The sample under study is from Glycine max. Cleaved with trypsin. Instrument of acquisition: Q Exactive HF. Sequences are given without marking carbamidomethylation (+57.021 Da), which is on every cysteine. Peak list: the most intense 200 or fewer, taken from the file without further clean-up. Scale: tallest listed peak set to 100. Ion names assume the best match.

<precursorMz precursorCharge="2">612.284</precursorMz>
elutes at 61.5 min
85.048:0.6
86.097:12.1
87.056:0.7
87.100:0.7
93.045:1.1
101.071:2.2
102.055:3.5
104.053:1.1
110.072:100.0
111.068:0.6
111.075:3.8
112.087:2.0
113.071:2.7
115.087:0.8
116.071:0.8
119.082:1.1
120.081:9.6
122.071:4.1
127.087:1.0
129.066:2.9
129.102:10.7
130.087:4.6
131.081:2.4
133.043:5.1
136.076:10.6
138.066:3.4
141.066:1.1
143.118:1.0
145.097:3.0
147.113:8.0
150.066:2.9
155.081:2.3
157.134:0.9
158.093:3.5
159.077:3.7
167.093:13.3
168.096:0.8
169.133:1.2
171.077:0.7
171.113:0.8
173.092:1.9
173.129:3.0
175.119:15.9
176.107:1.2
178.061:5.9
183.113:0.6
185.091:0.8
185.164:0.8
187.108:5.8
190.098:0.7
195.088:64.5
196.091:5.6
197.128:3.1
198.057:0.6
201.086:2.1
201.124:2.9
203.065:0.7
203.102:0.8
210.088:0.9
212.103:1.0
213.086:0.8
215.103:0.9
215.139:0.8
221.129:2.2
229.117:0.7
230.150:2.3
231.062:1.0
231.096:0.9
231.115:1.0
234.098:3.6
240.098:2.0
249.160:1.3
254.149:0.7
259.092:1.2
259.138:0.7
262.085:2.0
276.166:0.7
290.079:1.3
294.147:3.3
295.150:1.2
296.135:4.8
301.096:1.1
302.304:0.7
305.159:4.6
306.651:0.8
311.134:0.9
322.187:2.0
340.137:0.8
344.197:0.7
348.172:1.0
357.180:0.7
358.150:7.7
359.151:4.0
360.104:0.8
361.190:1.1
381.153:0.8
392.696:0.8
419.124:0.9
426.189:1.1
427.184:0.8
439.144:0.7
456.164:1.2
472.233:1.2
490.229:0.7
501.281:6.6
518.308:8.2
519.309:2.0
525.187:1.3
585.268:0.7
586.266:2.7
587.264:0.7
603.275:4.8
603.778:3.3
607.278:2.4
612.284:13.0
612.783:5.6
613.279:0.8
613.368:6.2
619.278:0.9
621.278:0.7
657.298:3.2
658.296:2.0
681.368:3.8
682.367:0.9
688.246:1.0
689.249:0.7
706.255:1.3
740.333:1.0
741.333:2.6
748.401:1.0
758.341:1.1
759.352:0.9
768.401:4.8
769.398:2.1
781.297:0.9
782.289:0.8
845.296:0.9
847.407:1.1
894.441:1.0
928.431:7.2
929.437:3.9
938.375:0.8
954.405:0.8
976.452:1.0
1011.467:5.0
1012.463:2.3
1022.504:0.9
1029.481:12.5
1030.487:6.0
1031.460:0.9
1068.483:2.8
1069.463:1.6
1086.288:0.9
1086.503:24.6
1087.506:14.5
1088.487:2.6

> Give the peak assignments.
110.072: imm H
111.075: imm H isotope
112.087: imm R-NH3
120.081: imm F
131.081: int. GT-CO
133.043: imm C(cam)
136.076: imm Y
141.066: int. GT-H2O
158.093: y1-NH3
159.077: int. GT
167.093: a2
168.096: a2 isotope
169.133: int. PV-CO
175.119: y1
195.088: b2
196.091: b2 isotope
197.128: int. PV
262.085: int. TC
296.135: b3
305.159: y2-NH3
322.187: y2
344.197: int. PVF
456.164: b4
501.281: y4-NH3
518.308: y4
519.309: y4 isotope
525.187: b5-H2O
603.275: prec-H2O^2+
603.778: prec-H2O^2+ isotope
612.284: prec^2+
612.783: prec^2+ isotope
681.368: y5
682.367: y5 isotope
688.246: b6-H2O
689.249: b6-H2O isotope
706.255: b6
768.401: y6
769.398: y6 isotope
928.431: y7
929.437: y7 isotope
1011.467: y8-H2O
1012.463: y8-H2O isotope
1029.481: y8
1030.487: y8 isotope
1068.483: y9-H2O
1086.503: y9
1087.506: y9 isotope

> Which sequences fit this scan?
1) HGTCSYPVFR | 99%

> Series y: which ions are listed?
y1, y2, y4, y5, y6, y7, y8 and y9.

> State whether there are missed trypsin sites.
None.

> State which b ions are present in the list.
b2, b3, b4 and b6.